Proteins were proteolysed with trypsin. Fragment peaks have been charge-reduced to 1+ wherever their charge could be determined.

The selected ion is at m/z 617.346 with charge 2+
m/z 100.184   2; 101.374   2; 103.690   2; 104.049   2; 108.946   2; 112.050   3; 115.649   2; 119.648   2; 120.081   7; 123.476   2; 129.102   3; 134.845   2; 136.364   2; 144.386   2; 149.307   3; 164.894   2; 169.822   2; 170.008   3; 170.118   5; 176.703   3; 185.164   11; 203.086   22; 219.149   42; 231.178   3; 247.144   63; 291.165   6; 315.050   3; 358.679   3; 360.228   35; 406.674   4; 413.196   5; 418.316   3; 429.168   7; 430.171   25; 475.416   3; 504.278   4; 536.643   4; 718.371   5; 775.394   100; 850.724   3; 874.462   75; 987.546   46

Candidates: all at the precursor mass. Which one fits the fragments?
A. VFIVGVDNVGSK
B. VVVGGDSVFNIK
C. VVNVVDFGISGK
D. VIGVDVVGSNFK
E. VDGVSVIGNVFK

(A)
Compare the matched b and y ions: 8 for A, 0 for B, 1 for C, 0 for D and 0 for E.

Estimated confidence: firm
Annotation: [(291.165, "y3+"), (504.278, "y5+"), (718.371, "y7+"), (775.394, "y8+"), (874.462, "y9+"), (987.546, "y10+"), (247.144, "b2+"), (360.228, "b3+"), (129.102, "y1-H2O+"), (219.149, "a2+"), (120.081, "F immonium")]